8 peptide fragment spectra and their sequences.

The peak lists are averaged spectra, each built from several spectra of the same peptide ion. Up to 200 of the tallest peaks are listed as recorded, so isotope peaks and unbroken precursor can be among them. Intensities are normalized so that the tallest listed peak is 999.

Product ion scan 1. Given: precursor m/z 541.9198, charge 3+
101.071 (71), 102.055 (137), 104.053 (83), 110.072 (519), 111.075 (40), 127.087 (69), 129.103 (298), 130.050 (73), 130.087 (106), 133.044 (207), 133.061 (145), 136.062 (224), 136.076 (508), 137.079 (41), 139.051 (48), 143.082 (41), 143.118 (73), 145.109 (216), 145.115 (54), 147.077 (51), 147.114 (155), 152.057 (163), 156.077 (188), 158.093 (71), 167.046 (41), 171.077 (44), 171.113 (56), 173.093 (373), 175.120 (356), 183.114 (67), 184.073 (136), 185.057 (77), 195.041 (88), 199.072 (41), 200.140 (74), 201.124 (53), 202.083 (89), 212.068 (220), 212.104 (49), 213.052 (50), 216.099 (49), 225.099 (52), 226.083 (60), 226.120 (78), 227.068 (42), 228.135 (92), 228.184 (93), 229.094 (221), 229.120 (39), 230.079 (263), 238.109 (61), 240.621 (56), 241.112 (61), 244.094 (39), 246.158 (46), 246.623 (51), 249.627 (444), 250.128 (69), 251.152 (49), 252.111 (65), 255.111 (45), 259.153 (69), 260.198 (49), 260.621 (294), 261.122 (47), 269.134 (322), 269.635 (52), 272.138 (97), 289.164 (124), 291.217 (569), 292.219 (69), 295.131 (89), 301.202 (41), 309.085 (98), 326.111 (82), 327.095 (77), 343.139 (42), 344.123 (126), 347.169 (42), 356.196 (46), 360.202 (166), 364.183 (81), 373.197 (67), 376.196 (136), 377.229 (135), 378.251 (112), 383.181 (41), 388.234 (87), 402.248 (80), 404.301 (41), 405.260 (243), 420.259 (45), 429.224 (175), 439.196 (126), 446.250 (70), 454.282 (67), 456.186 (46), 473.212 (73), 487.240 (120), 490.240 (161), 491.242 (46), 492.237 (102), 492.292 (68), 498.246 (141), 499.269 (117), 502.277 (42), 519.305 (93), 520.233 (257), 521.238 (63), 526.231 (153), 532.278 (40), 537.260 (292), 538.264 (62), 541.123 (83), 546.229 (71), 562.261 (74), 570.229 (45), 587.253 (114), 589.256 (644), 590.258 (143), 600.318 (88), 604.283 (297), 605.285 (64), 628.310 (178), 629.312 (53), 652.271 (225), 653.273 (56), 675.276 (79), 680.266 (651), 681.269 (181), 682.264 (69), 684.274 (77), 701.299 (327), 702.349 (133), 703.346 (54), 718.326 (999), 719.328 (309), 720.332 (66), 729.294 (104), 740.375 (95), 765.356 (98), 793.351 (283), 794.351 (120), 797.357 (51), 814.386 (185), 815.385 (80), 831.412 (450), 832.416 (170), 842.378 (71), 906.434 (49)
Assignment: (itraq4)-TNC(cam)C(cam)IINNNSNR
Confidence: very strong
Peak assignments: 133.04 (immonium C(cam)); 145.11 (tag ion); 158.09 (y1-NH3); 175.12 (y1); 246.16 (b1); 272.14 (y2-NH3); 289.16 (y2); 343.14 (internal-NNN); 360.20 (b2); 376.20 (y3); 473.21 (y4-NH3); 490.24 (y4); 491.24 (y4 13C); 492.24 (a3); 520.23 (b3); 521.24 (b3 13C); 587.25 (y5-NH3); 604.28 (y5); 605.29 (y5 13C); 652.27 (a4); 653.27 (a4 13C); 680.27 (b4); 681.27 (b4 13C); 682.26 (b4 13C2); 701.30 (y6-NH3); 718.33 (y6); 719.33 (y6 13C); 720.33 (y6 13C2); 765.36 (a5); 793.35 (b5); 794.35 (b5 13C); 814.39 (y7-NH3); 815.39 (y7-NH3 13C); 831.41 (y7); 832.42 (y7 13C); 906.43 (b6)

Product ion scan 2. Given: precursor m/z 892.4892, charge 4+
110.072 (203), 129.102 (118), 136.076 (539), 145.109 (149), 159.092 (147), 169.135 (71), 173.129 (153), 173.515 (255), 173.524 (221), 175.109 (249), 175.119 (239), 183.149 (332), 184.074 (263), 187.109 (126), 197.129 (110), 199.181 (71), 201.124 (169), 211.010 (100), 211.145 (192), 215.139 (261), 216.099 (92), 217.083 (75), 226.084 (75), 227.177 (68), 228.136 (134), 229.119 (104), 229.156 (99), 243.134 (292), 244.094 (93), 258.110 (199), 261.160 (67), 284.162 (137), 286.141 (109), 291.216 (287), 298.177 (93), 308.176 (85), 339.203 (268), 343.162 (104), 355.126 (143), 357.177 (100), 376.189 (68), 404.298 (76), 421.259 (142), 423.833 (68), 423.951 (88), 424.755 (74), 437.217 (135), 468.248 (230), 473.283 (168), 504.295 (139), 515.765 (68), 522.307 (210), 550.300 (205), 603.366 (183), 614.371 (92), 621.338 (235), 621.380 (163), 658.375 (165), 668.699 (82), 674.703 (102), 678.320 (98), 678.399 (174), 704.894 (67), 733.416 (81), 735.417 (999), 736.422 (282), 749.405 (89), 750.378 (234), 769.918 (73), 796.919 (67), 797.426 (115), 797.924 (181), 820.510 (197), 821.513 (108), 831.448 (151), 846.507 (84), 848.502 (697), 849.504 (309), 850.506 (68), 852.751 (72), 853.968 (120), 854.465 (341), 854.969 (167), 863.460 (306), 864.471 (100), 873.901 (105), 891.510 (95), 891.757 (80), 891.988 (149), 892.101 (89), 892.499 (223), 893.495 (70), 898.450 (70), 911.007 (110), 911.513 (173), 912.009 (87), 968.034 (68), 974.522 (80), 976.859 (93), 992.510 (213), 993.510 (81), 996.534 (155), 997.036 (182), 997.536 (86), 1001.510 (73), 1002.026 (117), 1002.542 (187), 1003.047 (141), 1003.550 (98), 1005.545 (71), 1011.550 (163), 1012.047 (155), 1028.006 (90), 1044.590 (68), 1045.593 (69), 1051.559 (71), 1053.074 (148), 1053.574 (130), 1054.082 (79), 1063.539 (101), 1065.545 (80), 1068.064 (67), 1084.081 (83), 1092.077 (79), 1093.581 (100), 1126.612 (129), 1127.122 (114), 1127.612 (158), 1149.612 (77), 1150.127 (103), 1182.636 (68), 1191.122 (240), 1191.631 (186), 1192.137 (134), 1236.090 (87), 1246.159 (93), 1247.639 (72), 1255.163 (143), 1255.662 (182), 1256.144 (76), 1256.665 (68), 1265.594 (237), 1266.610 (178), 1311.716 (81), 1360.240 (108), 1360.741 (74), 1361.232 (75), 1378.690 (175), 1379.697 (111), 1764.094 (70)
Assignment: (itraq4)-YITVGGIPLQEFINNK(itraq4)LISDAELEAIFDR
Confidence: very strong
Peak assignments: 136.08 (immonium Y); 145.11 (tag ion); 173.13 (internal-TV-CO); 175.12 (y1); 183.15 (internal-IP-CO); 197.13 (internal-IT-H2O); 199.18 (internal-LI-CO); 201.12 (internal-TV); 211.15 (internal-IP); 215.14 (internal-IT); 227.18 (internal-LI); 228.14 (internal-IN); 243.13 (internal-EL); 258.11 (internal-QE); 261.16 (internal-FI); 308.18 (b1); 339.20 (internal-PLQ); 376.19 (internal-IFD); 421.26 (b2); 437.22 (y3); 468.25 (internal-PLQE); 504.30 (b3-H2O); 522.31 (b3); 550.30 (y4); 603.37 (b4-H2O); 614.37 (internal-INNK(itraq4)); 621.34 (y5); 621.38 (b4); 678.40 (b5); 735.42 (b6); 736.42 (b6 13C); 750.38 (y6); 820.51 (a7); 821.51 (a7 13C); 848.50 (b7); 849.50 (b7 13C); 850.51 (b7 13C2); 863.46 (y7); 864.47 (y7 13C); 892.50 (precursor++++); 992.51 (y8); 993.51 (y8 13C); 996.53 (y16++); 997.04 (y16++ 13C); 997.54 (y16++ 13C2); 1053.07 (y17++); 1053.57 (y17++ 13C); 1054.08 (y17++ 13C2); 1063.54 (y9); 1126.61 (y18++); 1127.12 (y18++ 13C); 1127.61 (y18++ 13C2); 1191.12 (y19++); 1191.63 (y19++ 13C); 1192.14 (y19++ 13C2); 1246.16 (y20-H2O++); 1255.16 (y20++); 1255.66 (y20++ 13C); 1256.14 (y20++ 13C2); 1256.67 (y20++ 13C3); 1265.59 (y11); 1266.61 (y11 13C); 1311.72 (y21++); 1360.24 (y22++); 1360.74 (y22++ 13C); 1361.23 (y22++ 13C2); 1378.69 (y12); 1379.70 (y12 13C)

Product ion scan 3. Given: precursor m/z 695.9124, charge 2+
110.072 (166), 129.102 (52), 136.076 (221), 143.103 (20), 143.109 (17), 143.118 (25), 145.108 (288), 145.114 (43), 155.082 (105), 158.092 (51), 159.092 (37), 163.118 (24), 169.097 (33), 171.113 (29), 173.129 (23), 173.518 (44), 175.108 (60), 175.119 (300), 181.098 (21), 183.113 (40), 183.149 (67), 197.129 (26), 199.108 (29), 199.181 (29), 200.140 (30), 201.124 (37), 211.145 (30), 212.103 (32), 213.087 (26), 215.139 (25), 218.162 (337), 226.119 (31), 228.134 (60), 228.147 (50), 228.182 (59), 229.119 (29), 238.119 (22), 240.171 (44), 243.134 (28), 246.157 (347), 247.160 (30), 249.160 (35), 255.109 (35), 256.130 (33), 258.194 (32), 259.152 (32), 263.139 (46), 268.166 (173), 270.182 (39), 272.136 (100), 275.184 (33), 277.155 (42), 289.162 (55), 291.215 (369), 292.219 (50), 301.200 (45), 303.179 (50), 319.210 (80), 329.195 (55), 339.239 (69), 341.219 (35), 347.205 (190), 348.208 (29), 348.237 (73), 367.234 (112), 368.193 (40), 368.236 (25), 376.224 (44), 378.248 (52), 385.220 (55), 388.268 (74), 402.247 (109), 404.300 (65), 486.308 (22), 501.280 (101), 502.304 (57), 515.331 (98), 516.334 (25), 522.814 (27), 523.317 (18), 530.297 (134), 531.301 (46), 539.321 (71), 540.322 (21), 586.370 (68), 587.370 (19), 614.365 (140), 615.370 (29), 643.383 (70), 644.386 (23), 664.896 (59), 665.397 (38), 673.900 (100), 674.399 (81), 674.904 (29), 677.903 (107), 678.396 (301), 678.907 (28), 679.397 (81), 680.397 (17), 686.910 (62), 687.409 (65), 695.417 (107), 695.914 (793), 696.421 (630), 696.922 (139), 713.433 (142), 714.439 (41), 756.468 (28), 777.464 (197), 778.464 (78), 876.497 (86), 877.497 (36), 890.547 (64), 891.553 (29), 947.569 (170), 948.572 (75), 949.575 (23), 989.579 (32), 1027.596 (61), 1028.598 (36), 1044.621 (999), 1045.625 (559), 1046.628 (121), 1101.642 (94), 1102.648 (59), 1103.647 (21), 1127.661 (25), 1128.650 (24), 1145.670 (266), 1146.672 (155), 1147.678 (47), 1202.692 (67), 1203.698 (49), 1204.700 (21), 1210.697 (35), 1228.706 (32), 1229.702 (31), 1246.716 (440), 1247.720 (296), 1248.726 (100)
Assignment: (itraq4)-TTPGLVYILNR
Confidence: very strong
Peak assignments: 136.08 (immonium Y); 143.12 (internal-GL-CO); 145.11 (tag ion); 155.08 (internal-PG); 158.09 (y1-NH3); 171.11 (internal-GL); 175.12 (y1); 181.10 (internal-TP-H2O); 199.11 (internal-TP); 200.14 (internal-LN-CO); 218.16 (a1); 228.13 (internal-LN); 238.12 (internal-TPG-H2O); 246.16 (b1); 247.16 (b1 13C); 249.16 (internal-YI-CO); 256.13 (internal-TPG); 263.14 (internal-VY); 268.17 (internal-PGL); 270.18 (internal-GLV); 272.14 (y2-NH3); 277.16 (internal-YI); 289.16 (y2); 319.21 (a2); 329.20 (b2-H2O); 341.22 (internal-ILN); 347.21 (b2); 348.21 (b2 13C); 367.23 (internal-PGLV); 368.24 (internal-PGLV 13C); 376.22 (internal-LVY); 385.22 (y3-NH3); 402.25 (y3); 501.28 (b4); 515.33 (y4); 516.33 (y4 13C); 522.81 (y9++); 523.32 (y9++ 13C); 530.30 (internal-PGLVY); 531.30 (internal-PGLVY 13C); 586.37 (a5); 587.37 (a5 13C); 614.37 (b5); 615.37 (b5 13C); 643.38 (internal-PGLVYI); 644.39 (internal-PGLVYI 13C); 678.40 (y5); 679.40 (y5 13C); 680.40 (y5 13C2); 686.91 (precursor-H2O++); 687.41 (precursor-H2O++ 13C); 695.91 (precursor++); 696.42 (precursor++ 13C); 696.92 (precursor++ 13C2); 713.43 (b6); 714.44 (b6 13C); 777.46 (y6); 778.46 (y6 13C); 876.50 (b7); 877.50 (b7 13C); 890.55 (y7); 891.55 (y7 13C); 947.57 (y8); 948.57 (y8 13C); 949.58 (y8 13C2); 989.58 (b8); 1027.60 (y9-NH3); 1028.60 (y9-NH3 13C); 1044.62 (y9); 1045.63 (y9 13C); 1046.63 (y9 13C2); 1127.66 (y10-H2O); 1128.65 (y10-NH3); 1145.67 (y10); 1146.67 (y10 13C); 1147.68 (y10 13C2)

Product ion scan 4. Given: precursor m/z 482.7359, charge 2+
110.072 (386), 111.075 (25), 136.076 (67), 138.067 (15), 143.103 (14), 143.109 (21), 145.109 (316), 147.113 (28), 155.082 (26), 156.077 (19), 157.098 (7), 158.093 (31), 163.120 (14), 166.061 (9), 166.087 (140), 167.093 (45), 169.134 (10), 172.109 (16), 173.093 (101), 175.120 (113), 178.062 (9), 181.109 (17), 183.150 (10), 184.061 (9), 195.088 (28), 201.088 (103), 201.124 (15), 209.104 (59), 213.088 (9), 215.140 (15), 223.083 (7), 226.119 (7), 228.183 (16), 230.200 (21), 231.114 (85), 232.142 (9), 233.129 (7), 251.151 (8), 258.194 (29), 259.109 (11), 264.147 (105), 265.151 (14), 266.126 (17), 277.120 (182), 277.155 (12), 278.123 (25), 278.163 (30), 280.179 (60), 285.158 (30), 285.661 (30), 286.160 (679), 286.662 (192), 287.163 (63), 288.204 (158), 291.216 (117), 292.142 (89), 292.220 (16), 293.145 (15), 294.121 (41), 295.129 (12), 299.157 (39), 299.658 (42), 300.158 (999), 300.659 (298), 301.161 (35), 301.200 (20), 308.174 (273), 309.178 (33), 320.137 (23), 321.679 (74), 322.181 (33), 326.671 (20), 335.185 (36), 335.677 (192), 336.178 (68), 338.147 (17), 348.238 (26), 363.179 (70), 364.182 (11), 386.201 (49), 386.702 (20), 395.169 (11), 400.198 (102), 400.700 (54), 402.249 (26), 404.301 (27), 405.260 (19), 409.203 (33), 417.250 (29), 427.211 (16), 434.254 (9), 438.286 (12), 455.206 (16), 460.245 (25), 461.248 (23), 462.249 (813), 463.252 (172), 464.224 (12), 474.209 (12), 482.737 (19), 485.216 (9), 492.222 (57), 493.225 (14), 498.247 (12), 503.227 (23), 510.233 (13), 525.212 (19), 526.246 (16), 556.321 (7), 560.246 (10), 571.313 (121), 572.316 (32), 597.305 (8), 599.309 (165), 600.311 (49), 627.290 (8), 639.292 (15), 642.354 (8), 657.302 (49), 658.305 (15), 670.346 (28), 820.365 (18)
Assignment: (itraq4)-YPGHAEF
Confidence: very strong
Peak assignments: 110.07 (immonium H); 111.08 (immonium H 13C); 136.08 (immonium Y); 145.11 (tag ion); 155.08 (internal-PG); 166.09 (y1); 167.09 (internal-GH-CO); 173.09 (internal-AE-CO); 181.11 (internal-HA-CO); 195.09 (internal-GH); 201.09 (internal-AE); 209.10 (internal-HA); 266.13 (internal-GHA); 277.12 (y2-H2O); 278.12 (y2-H2O 13C); 280.18 (a1); 292.14 (internal-PGH); 293.15 (internal-PGH 13C); 295.13 (y2); 300.16 (b4++); 300.66 (b4++ 13C); 301.16 (b4++ 13C2); 308.17 (b1); 309.18 (b1 13C); 320.14 (internal-HAE-H2O); 326.67 (b5-H2O++); 335.68 (b5++); 336.18 (b5++ 13C); 338.15 (internal-HAE); 363.18 (internal-PGHA); 364.18 (internal-PGHA 13C); 395.17 (internal-GHAE); 400.20 (b6++); 400.70 (b6++ 13C); 434.25 (a3); 462.25 (b3); 463.25 (b3 13C); 482.74 (precursor++); 485.22 (y4-H2O); 492.22 (internal-PGHAE); 493.23 (internal-PGHAE 13C); 503.23 (y4); 560.25 (y5); 571.31 (a4); 572.32 (a4 13C); 599.31 (b4); 600.31 (b4 13C); 639.29 (y6-H2O); 642.35 (a5); 657.30 (y6); 658.31 (y6 13C); 670.35 (b5)

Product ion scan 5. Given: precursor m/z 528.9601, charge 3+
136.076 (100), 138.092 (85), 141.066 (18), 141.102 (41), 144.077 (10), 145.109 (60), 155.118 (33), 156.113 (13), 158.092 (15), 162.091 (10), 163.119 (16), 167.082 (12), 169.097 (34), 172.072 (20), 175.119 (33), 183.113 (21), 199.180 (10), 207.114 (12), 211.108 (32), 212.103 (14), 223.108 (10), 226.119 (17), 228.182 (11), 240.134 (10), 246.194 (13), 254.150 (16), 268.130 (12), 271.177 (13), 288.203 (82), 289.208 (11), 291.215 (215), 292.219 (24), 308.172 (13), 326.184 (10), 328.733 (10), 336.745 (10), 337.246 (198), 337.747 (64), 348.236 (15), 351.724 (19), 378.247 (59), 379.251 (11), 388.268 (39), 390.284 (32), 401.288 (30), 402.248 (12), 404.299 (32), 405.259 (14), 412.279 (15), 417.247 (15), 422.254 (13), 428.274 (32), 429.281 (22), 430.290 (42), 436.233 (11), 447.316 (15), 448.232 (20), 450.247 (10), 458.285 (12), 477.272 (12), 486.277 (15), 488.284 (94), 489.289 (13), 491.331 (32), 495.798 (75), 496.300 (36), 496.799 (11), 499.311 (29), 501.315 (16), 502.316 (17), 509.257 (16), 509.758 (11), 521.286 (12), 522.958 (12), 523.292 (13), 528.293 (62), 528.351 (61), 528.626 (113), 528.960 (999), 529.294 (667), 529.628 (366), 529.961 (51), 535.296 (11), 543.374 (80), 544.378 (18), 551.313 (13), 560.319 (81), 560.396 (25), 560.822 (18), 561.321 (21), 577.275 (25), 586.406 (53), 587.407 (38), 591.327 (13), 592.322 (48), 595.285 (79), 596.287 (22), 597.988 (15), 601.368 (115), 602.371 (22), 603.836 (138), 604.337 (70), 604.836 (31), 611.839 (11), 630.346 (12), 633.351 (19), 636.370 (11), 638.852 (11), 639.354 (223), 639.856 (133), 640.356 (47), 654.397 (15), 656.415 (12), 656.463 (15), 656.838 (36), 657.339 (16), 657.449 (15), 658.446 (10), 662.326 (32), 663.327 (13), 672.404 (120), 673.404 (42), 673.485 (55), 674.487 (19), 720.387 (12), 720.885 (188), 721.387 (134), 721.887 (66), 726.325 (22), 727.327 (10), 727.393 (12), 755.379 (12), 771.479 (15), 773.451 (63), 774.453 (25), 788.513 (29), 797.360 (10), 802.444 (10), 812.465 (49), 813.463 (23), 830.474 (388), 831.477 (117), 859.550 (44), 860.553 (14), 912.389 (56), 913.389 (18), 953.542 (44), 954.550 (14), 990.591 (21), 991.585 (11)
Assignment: (itraq4)-YASEMADILRK(itraq4)
Confidence: very strong
Peak assignments: 136.08 (immonium Y); 145.11 (tag ion); 291.22 (y1); 292.22 (y1 13C); 308.17 (b1); 328.73 (y4-NH3++); 337.25 (y4++); 337.75 (y4++ 13C); 447.32 (y2); 448.23 (b3-H2O); 495.80 (y7++); 496.30 (y7++ 13C); 496.80 (y7++ 13C2); 522.96 (precursor-H2O+++); 523.29 (precursor-H2O+++ 13C); 528.96 (precursor+++); 529.29 (precursor+++ 13C); 529.63 (precursor+++ 13C2); 529.96 (precursor+++ 13C3); 543.37 (y3-NH3); 544.38 (y3-NH3 13C); 551.31 (y8-H2O++); 560.32 (y8++); 560.40 (y3); 560.82 (y8++ 13C); 561.32 (y8++ 13C2); 577.28 (b4-H2O); 595.29 (b4); 596.29 (b4 13C); 603.84 (y9++); 604.34 (y9++ 13C); 604.84 (y9++ 13C2); 630.35 (y10-H2O++); 639.35 (y10++); 639.86 (y10++ 13C); 640.36 (y10++ 13C2); 656.46 (y4-NH3); 673.49 (y4); 674.49 (y4 13C); 726.33 (b5); 727.33 (b5 13C); 771.48 (y5-NH3); 788.51 (y5); 797.36 (b6); 859.55 (y6); 860.55 (y6 13C); 912.39 (b7); 913.39 (b7 13C); 990.59 (y7); 991.59 (y7 13C)

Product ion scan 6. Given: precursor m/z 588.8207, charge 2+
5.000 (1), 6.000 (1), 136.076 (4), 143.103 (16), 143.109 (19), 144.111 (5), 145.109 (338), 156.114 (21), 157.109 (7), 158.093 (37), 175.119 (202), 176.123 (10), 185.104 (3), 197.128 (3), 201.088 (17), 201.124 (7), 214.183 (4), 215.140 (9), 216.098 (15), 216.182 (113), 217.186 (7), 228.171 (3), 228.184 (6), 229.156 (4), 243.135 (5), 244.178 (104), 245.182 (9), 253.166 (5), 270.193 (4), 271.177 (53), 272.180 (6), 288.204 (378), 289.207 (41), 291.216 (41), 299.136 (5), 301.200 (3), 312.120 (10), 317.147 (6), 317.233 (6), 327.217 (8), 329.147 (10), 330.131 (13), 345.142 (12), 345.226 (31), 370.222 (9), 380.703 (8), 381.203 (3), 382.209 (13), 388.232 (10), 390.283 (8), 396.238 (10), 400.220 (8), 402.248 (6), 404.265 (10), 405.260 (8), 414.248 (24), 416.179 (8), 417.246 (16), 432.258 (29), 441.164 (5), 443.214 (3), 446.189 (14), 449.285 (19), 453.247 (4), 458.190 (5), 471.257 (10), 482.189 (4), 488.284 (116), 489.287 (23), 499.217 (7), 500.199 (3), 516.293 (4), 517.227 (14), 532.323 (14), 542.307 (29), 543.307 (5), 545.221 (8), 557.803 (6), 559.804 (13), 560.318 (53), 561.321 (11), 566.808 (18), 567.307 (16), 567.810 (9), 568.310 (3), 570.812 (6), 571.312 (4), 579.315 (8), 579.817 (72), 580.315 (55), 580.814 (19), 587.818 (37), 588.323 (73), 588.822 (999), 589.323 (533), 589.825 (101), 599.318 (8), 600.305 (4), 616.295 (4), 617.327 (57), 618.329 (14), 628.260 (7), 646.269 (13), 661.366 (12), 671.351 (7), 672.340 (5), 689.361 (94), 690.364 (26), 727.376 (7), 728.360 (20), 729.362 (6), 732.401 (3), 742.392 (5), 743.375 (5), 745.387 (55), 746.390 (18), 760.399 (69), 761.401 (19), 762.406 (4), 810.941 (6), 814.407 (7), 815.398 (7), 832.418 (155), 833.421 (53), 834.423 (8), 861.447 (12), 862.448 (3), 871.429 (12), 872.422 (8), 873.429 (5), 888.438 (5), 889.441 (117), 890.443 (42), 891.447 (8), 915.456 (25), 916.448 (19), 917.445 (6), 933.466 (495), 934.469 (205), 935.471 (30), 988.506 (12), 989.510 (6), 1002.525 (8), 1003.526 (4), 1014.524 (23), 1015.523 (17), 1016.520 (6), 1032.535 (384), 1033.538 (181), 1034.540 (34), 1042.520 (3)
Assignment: (itraq4)-VTSQEAEIR
Confidence: very strong
Peak assignments: 145.11 (tag ion); 157.11 (y1-H2O); 158.09 (y1-NH3); 175.12 (y1); 176.12 (y1 13C); 201.09 (internal-EA); 215.14 (internal-EI-CO); 216.10 (internal-SQ); 216.18 (a1); 217.19 (a1 13C); 243.14 (internal-EI); 244.18 (b1); 245.18 (b1 13C); 270.19 (y2-H2O); 271.18 (y2-NH3); 272.18 (y2-NH3 13C); 288.20 (y2); 289.21 (y2 13C); 299.14 (internal-TSQ-H2O); 312.12 (internal-EAE-H2O); 317.15 (internal-TSQ); 317.23 (a2); 327.22 (b2-H2O); 329.15 (internal-QEA); 330.13 (internal-EAE); 345.14 (internal-SQE); 345.23 (b2); 400.22 (y3-NH3); 404.27 (a3); 414.25 (b3-H2O); 416.18 (internal-SQEA); 417.25 (y3); 432.26 (b3); 443.21 (internal-EAEI); 446.19 (internal-TSQE); 458.19 (internal-QEAE); 471.26 (y4-NH3); 488.28 (y4); 489.29 (y4 13C); 532.32 (a4); 542.31 (b4-H2O); 543.31 (b4-H2O 13C); 560.32 (b4); 561.32 (b4 13C); 579.82 (precursor-H2O++); 580.32 (precursor-H2O++ 13C); 580.81 (precursor-H2O++ 13C2); 588.82 (precursor++); 589.32 (precursor++ 13C); 589.83 (precursor++ 13C2); 599.32 (y5-H2O); 600.31 (y5-NH3); 617.33 (y5); 618.33 (y5 13C); 661.37 (a5); 671.35 (b5-H2O); 672.34 (b5-NH3); 689.36 (b5); 690.36 (b5 13C); 727.38 (y6-H2O); 728.36 (y6-NH3); 729.36 (y6-NH3 13C); 732.40 (a6); 742.39 (b6-H2O); 743.38 (b6-NH3); 745.39 (y6); 746.39 (y6 13C); 760.40 (b6); 761.40 (b6 13C); 762.41 (b6 13C2); 814.41 (y7-H2O); 815.40 (y7-NH3); 832.42 (y7); 833.42 (y7 13C); 834.42 (y7 13C2); 861.45 (a7); 862.45 (a7 13C); 871.43 (b7-H2O); 872.42 (b7-H2O 13C); 873.43 (b7-H2O 13C2); 889.44 (b7); 890.44 (b7 13C); 891.45 (b7 13C2); 915.46 (y8-H2O); 916.45 (y8-H2O 13C); 917.45 (y8-H2O 13C2); 933.47 (y8); 934.47 (y8 13C); 935.47 (y8 13C2); 1002.53 (b8); 1003.53 (b8 13C)

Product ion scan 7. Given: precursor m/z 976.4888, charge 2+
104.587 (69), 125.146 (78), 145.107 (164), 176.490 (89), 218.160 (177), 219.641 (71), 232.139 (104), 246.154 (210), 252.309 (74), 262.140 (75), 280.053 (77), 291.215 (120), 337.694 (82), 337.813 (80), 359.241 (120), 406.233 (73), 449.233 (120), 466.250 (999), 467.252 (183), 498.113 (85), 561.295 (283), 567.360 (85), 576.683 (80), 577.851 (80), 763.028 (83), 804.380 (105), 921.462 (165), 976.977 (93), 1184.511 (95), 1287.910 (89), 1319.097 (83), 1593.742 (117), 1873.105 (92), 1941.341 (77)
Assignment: (itraq4)-TLSDENNLQNNVPHGR
Confidence: strong
Peak assignments: 145.11 (tag ion); 218.16 (a1); 232.14 (y2); 246.15 (b1); 359.24 (b2); 449.23 (y4-NH3); 466.25 (y4); 467.25 (y4 13C); 561.30 (b4); 804.38 (b6); 921.46 (y8); 1593.74 (y14)

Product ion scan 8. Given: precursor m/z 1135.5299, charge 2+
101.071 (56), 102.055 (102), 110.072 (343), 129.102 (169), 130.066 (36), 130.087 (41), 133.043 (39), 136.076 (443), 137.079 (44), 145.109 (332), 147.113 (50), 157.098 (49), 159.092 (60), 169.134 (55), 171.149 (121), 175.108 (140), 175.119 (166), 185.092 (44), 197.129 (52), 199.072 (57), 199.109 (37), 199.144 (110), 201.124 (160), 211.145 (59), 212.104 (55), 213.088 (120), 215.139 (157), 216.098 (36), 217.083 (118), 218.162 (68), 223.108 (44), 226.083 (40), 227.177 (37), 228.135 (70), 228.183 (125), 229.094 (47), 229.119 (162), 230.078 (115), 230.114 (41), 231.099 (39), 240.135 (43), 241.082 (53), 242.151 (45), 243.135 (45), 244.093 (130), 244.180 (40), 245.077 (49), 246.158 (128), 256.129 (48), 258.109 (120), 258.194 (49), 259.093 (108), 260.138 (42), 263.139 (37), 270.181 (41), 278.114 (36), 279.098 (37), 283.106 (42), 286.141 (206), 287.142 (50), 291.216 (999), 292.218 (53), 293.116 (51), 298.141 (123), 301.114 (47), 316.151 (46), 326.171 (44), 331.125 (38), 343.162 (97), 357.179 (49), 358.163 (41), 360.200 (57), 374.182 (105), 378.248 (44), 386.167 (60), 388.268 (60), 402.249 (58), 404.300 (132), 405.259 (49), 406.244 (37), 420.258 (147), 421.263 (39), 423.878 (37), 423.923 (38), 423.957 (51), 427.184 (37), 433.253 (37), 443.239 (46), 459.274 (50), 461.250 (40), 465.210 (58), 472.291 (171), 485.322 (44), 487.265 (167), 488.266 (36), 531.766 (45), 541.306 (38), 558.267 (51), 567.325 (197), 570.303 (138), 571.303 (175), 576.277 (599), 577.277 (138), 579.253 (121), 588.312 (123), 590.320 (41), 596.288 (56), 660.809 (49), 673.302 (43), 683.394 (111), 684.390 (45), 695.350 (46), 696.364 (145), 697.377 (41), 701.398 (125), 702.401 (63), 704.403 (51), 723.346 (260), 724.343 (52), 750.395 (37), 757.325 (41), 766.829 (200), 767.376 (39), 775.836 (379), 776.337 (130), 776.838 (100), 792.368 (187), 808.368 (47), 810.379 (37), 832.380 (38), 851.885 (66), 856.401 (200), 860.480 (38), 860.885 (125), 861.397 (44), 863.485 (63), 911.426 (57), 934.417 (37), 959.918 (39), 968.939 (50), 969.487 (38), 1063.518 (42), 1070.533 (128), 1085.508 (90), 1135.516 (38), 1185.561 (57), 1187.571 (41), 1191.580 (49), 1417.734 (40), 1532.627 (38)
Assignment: (itraq4)-TNTDFSFQDTLC(cam)EFEK(itraq4)
Confidence: very strong
Peak assignments: 101.07 (immonium Q); 102.06 (immonium E); 133.04 (immonium C(cam)); 145.11 (tag ion); 218.16 (a1); 246.16 (b1); 291.22 (y1); 292.22 (y1 13C); 331.13 (internal-NTD); 360.20 (b2); 402.25 (y2-H2O); 420.26 (y2); 421.26 (y2 13C); 433.25 (a3); 443.24 (b3-H2O); 461.25 (b3); 558.27 (b4-H2O); 567.33 (y3); 576.28 (b4); 577.28 (b4 13C); 695.35 (a5); 696.36 (y4); 697.38 (y4 13C); 723.35 (b5); 724.34 (b5 13C); 792.37 (b6-H2O); 810.38 (b6); 856.40 (y5); 969.49 (y6); 1070.53 (y7); 1085.51 (b8); 1185.56 (y8)

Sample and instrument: The biological source of the sample is Plasmodium falciparum. Ion dissociation was performed by HCD.